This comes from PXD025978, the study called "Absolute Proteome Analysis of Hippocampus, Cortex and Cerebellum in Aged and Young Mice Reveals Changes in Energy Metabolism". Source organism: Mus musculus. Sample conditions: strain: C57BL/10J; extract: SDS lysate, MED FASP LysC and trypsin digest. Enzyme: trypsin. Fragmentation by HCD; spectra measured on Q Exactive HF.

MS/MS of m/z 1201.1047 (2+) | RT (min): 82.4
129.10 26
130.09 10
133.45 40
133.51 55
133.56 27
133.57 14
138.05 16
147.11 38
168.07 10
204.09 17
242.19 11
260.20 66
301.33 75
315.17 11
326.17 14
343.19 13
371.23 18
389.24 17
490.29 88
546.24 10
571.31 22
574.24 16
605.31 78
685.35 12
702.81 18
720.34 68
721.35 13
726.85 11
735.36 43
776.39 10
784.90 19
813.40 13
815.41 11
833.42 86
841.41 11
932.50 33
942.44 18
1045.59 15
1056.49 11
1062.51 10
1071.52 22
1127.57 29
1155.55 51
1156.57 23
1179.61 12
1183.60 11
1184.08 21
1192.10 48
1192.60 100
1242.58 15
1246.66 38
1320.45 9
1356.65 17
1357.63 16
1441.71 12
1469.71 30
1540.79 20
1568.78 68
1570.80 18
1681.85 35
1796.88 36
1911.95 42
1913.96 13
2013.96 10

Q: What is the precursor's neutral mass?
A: 2400.195 Da = 2 × (m/z − 1.00728).

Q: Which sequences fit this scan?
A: WRVENQENVSNLVIDDTELK
Estimated confidence: 99%

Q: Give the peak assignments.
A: 1192.60: p-NH3^2, 490.29: y(4), 833.42: y(7), 605.31: y(5), 1568.78: b(13), 720.34: y(6), 260.20: y(2), 1155.55: b(9), 1192.10: p-H2O^2, 735.36: b(12)^2, 1911.95: b(16), 1246.66: y(11), 147.11: y(1), 1796.88: b(15), 1681.85: b(14), 932.50: y(8), 1469.71: b(12), 1127.57: a(9), 129.10: y(1)-H2O, 571.31: b(4), 1071.52: b(18)^2, 1540.79: a(13), 784.90: b(13)^2, 371.23: y(3)-H2O, 1570.80: y(14)-H2O, 942.44: b(7), 1356.65: b(11), 389.24: y(3), 1045.59: y(9), 1242.58: b(10), 326.17: b(2)-NH3, 813.40: b(6), 343.19: b(2), 685.35: b(5), 1441.71: a(12), 242.19: y(2)-H2O, 815.41: y(7)-H2O, 315.17: SNL internal, 1056.49: b(8), 726.85: b(12)-NH3^2, 776.39: b(13)-NH3^2, 130.09: y(1)-NH3, 1062.51: b(18)-H2O^2